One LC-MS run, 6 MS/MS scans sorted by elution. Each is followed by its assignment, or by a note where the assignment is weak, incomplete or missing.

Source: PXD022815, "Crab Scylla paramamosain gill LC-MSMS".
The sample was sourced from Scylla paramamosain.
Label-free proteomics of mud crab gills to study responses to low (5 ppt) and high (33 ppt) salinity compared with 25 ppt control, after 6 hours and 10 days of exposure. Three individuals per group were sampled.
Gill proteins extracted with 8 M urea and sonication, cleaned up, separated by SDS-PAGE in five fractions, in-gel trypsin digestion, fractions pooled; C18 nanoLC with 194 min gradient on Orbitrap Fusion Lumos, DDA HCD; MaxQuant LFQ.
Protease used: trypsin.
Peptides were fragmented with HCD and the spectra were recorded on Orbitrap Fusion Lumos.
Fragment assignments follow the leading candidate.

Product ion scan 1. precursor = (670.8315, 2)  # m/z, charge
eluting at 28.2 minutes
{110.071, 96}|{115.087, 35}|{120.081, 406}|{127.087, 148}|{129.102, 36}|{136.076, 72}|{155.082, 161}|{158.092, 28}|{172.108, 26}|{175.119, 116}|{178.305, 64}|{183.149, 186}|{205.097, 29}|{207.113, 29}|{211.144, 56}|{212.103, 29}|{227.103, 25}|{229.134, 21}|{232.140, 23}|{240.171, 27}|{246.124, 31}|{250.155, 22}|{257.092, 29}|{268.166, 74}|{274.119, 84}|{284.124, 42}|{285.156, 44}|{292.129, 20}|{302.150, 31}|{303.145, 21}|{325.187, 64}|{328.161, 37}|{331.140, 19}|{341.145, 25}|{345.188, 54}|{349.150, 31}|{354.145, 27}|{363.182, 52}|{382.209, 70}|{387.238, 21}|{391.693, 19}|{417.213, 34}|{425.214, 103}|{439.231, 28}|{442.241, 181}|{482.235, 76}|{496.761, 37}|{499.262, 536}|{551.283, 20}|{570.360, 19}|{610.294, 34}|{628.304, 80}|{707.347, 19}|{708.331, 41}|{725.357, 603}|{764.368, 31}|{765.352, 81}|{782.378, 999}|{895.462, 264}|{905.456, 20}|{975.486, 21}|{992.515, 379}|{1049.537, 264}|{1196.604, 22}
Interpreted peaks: none
Best match: no reliable match

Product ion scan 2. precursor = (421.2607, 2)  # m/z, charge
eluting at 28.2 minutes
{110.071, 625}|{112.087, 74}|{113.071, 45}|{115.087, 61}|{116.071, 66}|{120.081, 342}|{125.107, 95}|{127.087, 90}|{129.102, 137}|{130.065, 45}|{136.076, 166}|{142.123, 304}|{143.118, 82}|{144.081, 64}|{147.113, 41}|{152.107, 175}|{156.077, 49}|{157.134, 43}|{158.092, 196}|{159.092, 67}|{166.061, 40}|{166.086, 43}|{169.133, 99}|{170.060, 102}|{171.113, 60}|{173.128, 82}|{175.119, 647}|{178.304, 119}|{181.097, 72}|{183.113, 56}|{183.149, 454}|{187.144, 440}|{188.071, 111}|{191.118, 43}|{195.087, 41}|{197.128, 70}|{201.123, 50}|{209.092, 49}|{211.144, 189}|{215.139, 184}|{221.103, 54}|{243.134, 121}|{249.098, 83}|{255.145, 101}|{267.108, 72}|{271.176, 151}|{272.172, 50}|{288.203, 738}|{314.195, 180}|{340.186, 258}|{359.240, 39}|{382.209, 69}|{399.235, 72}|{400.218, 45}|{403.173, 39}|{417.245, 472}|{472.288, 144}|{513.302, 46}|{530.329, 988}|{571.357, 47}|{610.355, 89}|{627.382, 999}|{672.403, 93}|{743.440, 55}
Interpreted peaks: [(175.119, "y1"), (288.203, "y2"), (417.245, "y3"), (530.329, "y4"), (627.382, "y5"), (314.195, "y5^2"), (215.139, "b2"), (158.092, "y1-NH3"), (271.176, "y2-NH3"), (399.235, "y3-H2O"), (400.218, "y3-NH3"), (513.302, "y4-NH3"), (610.355, "y5-NH3"), (197.128, "b2-H2O"), (187.144, "a2"), (183.149, "int(PL-CO)"), (211.144, "int(PL)"), (243.134, "int(LE)"), (340.186, "int(PLE)"), (112.087, "immonium R-NH3")]
Best match: LTPLELR - 85% / something else - 15%
Probably mixed in: VATVSLPR, 2+, precursor 421.76. Ions: b2 171.113, y2 272.172, y4 472.288, y5 571.357, y6 672.403, y7 743.440

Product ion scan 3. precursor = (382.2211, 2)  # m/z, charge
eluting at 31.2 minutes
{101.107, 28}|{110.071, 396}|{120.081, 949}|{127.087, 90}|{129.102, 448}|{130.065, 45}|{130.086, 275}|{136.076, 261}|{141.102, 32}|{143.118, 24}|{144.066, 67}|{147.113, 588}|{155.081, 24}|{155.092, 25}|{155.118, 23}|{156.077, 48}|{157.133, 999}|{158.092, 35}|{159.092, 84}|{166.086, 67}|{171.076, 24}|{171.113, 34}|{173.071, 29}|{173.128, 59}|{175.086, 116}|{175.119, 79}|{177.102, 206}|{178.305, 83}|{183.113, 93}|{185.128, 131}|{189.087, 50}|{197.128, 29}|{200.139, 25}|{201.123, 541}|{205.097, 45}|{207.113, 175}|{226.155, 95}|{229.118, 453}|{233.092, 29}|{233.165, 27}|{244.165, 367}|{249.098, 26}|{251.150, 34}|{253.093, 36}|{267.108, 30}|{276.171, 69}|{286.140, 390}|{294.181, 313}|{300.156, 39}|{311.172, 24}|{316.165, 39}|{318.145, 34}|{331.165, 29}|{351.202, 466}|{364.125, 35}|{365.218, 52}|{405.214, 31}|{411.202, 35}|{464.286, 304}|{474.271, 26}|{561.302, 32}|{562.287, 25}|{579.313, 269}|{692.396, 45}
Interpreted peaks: [(147.113, "y1"), (294.181, "y2"), (351.202, "y3"), (464.286, "y4"), (579.313, "y5"), (692.396, "y6"), (185.128, "b2"), (300.156, "b3"), (129.102, "y1-H2O"), (130.086, "y1-NH3"), (276.171, "y2-H2O"), (561.302, "y5-H2O"), (562.287, "y5-NH3"), (157.133, "a2"), (143.118, "int(LG-CO)"), (171.113, "int(LG)"), (177.102, "int(GF-CO)"), (201.123, "int(LD-CO)"), (205.097, "int(GF)"), (229.118, "int(LD)"), (286.140, "int(DLG)"), (101.107, "immonium K"), (120.081, "immonium F")]
Best match: ALDLGFK - 95%

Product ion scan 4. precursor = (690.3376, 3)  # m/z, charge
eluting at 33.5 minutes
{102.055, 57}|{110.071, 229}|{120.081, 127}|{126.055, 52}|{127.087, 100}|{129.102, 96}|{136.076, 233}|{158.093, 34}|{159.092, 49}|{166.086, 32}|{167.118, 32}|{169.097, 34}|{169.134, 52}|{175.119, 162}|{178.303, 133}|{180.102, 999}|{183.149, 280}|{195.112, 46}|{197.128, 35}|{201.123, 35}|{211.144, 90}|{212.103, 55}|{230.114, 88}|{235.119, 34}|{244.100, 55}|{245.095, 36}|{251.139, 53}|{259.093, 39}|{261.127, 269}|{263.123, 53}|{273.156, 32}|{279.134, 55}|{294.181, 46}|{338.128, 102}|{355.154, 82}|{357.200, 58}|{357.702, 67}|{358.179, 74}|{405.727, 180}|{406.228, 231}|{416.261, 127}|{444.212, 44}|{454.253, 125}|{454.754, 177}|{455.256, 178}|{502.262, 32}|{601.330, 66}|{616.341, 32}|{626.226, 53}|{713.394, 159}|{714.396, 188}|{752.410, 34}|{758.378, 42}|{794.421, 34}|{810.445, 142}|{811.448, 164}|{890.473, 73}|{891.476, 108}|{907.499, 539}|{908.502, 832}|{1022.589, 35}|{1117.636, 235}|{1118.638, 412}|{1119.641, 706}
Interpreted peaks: none
Best match: unidentified

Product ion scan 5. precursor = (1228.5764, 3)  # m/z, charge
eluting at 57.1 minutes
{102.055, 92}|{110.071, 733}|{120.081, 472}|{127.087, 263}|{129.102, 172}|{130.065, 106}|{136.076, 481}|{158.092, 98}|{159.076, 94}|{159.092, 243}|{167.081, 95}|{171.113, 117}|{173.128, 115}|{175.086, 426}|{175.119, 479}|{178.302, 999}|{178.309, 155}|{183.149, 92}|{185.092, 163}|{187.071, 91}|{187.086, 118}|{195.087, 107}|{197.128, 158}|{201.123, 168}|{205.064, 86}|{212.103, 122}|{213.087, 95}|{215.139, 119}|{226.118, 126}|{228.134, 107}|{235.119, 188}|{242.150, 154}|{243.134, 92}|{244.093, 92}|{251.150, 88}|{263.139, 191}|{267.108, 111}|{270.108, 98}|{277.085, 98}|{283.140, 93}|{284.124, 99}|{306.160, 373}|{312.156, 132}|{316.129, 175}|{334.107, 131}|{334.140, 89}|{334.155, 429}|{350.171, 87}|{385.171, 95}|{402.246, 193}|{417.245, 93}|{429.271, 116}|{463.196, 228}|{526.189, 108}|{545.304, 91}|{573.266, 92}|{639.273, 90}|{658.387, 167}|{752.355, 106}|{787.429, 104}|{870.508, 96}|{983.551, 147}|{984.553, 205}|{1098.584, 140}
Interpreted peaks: none
Best match: none found

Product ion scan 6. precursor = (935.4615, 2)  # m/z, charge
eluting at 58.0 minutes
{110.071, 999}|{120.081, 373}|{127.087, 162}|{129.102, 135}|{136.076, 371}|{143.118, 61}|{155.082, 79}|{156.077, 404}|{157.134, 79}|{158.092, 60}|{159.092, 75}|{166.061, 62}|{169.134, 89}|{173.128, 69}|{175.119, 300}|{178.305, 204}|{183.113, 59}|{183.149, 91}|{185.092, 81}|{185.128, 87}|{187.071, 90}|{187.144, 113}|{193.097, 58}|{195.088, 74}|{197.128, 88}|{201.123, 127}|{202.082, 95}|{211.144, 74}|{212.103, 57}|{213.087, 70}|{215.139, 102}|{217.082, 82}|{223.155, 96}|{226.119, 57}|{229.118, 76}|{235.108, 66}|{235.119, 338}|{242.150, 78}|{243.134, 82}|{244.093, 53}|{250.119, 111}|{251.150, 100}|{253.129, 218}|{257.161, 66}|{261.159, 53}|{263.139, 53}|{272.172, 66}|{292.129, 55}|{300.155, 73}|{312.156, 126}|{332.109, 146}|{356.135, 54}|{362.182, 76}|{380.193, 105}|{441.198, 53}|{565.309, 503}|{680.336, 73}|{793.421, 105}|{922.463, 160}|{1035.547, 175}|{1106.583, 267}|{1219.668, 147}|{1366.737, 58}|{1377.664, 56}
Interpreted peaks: [(175.119, "y1"), (565.309, "y5"), (680.336, "y6"), (793.421, "y7"), (922.463, "y8"), (1035.547, "y9"), (1106.583, "y10"), (1219.668, "y11"), (1366.737, "y12"), (158.092, "y1-NH3"), (257.161, "y2-NH3"), (155.082, "b2-H2O"), (244.093, "int(DAG)"), (292.129, "int(AGY)"), (300.155, "int(LDA)"), (332.109, "int(TDD)"), (120.081, "immonium F"), (136.076, "immonium Y")]
Best match: ATTDDFLALELDAGYVR - 99%